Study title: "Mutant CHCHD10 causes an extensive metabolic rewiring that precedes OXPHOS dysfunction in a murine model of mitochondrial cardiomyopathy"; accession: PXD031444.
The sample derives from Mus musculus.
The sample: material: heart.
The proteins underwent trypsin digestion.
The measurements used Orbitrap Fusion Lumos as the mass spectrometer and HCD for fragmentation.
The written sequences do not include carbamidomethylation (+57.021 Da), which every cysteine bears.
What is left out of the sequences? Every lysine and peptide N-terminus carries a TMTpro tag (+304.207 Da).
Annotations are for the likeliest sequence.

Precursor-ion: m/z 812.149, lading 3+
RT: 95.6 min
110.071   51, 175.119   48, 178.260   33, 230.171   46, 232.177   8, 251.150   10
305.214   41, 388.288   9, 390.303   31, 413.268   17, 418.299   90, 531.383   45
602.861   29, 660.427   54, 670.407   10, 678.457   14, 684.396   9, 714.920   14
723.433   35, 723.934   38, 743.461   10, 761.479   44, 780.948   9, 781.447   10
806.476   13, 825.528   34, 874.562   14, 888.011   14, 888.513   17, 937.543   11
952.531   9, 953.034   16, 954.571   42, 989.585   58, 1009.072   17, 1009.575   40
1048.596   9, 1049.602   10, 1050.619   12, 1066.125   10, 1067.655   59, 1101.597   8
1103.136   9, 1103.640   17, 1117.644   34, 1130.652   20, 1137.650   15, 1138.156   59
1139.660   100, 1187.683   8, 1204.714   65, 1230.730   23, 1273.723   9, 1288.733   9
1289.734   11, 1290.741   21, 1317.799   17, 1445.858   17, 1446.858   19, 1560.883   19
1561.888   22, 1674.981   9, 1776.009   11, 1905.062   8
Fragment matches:
110.071	imm. H
175.119	y1+
251.150	LH internal
305.214	intact tag
390.303	a1+
413.268	y4++
418.299	b1+
531.383	b2+
602.861	y7++
660.427	b3+
678.457	y3+
684.396	b9++
714.920	y9-NH3++
723.433	y9++
723.934	y9++ isotope
743.461	b4-H2O+
761.479	b4+
780.948	y10++
781.447	y10++ isotope
806.476	p-NH3+++
825.528	y4+
874.562	b5+
888.011	y12++
888.513	y12++ isotope
937.543	y5-NH3+
952.531	y13++
953.034	y13++ isotope
954.571	y5+
989.585	b6+
1009.072	y14++
1009.575	y14++ isotope
1050.619	y6-NH3+
1067.655	y6+
1117.644	b7+
1187.683	y7-NH3+
1204.714	y7+
1230.730	b8+
1317.799	y8+
1445.858	y9+
1446.858	y9+ isotope
1560.883	y10+
1561.888	y10+ isotope
ID: LLETIDQLHLEFAKR
Probability: 0.99
Intensity explained: 73%; Bond coverage: 13 of 14; From protein: Alpha-actinin-2 (Actn2, Q9JI91); Position in protein: 510-524; Neutral mass: 2433.425 Da; Residues the ladder does not order: A13-K14